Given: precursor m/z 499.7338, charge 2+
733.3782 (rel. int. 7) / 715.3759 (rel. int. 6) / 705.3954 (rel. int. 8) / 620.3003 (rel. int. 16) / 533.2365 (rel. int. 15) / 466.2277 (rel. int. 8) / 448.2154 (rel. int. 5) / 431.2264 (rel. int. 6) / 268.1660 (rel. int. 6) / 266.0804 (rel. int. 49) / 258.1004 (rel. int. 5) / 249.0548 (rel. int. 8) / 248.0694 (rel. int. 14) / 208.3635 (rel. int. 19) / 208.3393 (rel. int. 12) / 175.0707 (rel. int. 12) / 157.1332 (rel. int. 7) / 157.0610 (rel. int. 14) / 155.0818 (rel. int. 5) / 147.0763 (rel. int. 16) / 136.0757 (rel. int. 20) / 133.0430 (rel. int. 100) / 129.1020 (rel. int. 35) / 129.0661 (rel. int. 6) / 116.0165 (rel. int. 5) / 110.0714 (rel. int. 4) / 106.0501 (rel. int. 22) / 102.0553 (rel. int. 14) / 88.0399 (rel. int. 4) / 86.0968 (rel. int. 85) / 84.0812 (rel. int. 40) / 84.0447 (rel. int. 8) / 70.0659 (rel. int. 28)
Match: SSKYPGLC(+57.02)S [99%]
Mods: carbamidomethylation on C8
Chemical formula: C42H67N11O15S
Calculated monoisotopic mass: 997.4539 Da
Error: -0.8 ppm
Share of listed intensity explained: 79%
Protein match: Cysteine-rich venom protein (A0A646QDZ6)
Position in protein: 204-212
Ions assigned:
70.0659  imm P
84.0812  imm K-NH3
86.0968  imm L/I
88.0399  y1-H2O
106.0501  y1
133.0430  imm C(cam)
136.0757  imm Y
147.0763  a2
155.0818  int PG
157.0610  b2-H2O
175.0707  b2
248.0694  y2-H2O
266.0804  y2
268.1660  int PGL
431.2264  int YPGL
448.2154  b4-H2O
466.2277  b4
533.2365  y5
620.3003  b6
715.3759  b7-H2O
733.3782  b7

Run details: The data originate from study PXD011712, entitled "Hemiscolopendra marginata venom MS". Taxonomy: Hemiscolopendra marginata. Sample details: material: whole venom; treatment: spiked with E. coli protein standards. Digestion protease: trypsin. The instrument in this experiment was Q Exactive.